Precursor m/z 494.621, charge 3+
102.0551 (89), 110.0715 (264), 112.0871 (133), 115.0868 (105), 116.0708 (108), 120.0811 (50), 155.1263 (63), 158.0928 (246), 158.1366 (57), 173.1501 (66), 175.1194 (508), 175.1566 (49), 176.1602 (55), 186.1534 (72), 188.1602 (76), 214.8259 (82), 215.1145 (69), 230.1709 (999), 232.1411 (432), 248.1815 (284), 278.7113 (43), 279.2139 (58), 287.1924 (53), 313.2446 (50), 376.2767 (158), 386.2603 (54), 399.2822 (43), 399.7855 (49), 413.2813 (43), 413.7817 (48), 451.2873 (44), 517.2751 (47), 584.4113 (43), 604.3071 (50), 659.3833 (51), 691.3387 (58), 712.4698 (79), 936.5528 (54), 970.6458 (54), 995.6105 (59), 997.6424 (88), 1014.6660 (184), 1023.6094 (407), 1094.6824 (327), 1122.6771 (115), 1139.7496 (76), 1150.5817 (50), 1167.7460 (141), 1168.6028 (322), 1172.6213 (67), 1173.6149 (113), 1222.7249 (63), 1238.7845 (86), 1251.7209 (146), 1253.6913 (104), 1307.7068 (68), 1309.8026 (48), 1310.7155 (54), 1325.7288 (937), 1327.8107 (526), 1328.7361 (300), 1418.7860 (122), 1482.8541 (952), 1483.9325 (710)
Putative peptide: [+229.1629]-GFK[+229.1629]SSGVEGR (confidence 0.90)
Modified residues: a TMT 6/10/11-plex tag on the N-terminus and a TMT 6/10/11-plex tag on K3; Monoisotopic mass: 1480.8404 Da; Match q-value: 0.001; Protein match: Hexokinase-2 (HK2, P52789); Order taken from the database: F2-K3, G6-E8
Fragment matches: 175.1194 [y1], 232.1411 [y2], 517.2751 [y5], 604.3071 [y6], 691.3387 [y7], 287.1924 [b1], 158.0928 [y1-NH3], 215.1145 [y2-NH3], 102.0551 [E immonium], 112.0871 [R-NH3 immonium], 120.0811 [F immonium], 230.1709 [intact tag]

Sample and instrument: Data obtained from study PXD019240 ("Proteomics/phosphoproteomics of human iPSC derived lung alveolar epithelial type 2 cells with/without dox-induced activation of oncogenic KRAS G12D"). The biological source of the sample is Homo sapiens. The sample: strain: iPSC line with NKX2-1 GFP and SFTPC tdTomato reporters; material: iPSC-derived alveolar epithelial type 2 cells; genotype: doxycycline-inducible KRAS G12D in AAVS1; extract: whole proteome; tmt mix: doxycycline vs vehicle. Cleavage enzyme: trypsin. Instrument for these spectra: Q Exactive HF-X. The peak lists were processed by MaxQuant, which moves fragments of known charge to their 1+ m/z.